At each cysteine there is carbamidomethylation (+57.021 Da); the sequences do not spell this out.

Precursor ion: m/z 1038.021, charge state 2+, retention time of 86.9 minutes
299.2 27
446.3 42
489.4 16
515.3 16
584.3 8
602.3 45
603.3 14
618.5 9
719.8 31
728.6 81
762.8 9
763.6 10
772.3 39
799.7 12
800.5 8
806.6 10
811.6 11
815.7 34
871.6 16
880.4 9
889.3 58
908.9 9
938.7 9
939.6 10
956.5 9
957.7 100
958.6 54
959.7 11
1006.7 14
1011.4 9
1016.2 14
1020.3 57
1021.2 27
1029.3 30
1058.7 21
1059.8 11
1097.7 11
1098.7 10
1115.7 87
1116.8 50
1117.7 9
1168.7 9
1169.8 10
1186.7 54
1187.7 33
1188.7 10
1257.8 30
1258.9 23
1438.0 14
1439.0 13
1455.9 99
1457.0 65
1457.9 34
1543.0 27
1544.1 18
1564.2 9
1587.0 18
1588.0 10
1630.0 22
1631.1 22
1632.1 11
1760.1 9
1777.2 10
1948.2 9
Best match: (+27.99)-GNVFSSPTAAGTPNKETAGLK
Probability correct: 0.90
PTMs: formylation on the N-terminus; Bonds covered: 12 of 20; Stretches of unproven order: G1-N2, P7-T8, P13-K15, T17-K21
Ions assigned: 957.7 -> y9; 1455.9 -> y15; 1115.7 -> y11; 728.6 -> y15^2; 1457.0 -> y15 13C; 889.3 -> y18^2; 1186.7 -> y12; 958.6 -> y9 13C; 1116.8 -> y11 13C; 602.3 -> b6-H2O; 446.3 -> b4; 772.3 -> y16^2; 815.7 -> y17^2; 1187.7 -> y12 13C; 1257.8 -> y13; 1029.3 -> precursor-H2O^2; 1543.0 -> y16; 299.2 -> b3; 1258.9 -> y13 13C; 1631.1 -> y17 13C; 1630.0 -> y17; 1058.7 -> y10; 1587.0 -> b16; 1544.1 -> y16 13C; 871.6 -> b9-H2O; 489.4 -> y5; 515.3 -> b5-H2O; 1438.0 -> y15-H2O; 1439.0 -> y15-H2O 13C; 1059.8 -> y10 13C; 1097.7 -> y11-H2O; 1588.0 -> b16 13C; 939.6 -> y9-H2O; 1777.2 -> y18; 1169.8 -> y12-NH3; 806.6 -> y17-H2O^2; 938.7 -> y19^2; 1168.7 -> y12-H2O; 618.5 -> y6; 1760.1 -> y18-NH3

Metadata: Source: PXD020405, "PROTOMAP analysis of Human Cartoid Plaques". Sampled organism(s): Homo sapiens. Recorded for this sample: material: carotid atherosclerotic plaque tissue; clinical group: carotid atherosclerosis; method: SDS-PAGE in-gel tryptic digest, label-free LC-MS/MS; fraction: gel band 7. Proteins were proteolysed with trypsin. Fragmentation method: CID. Fragment tolerance: 0.5 m/z.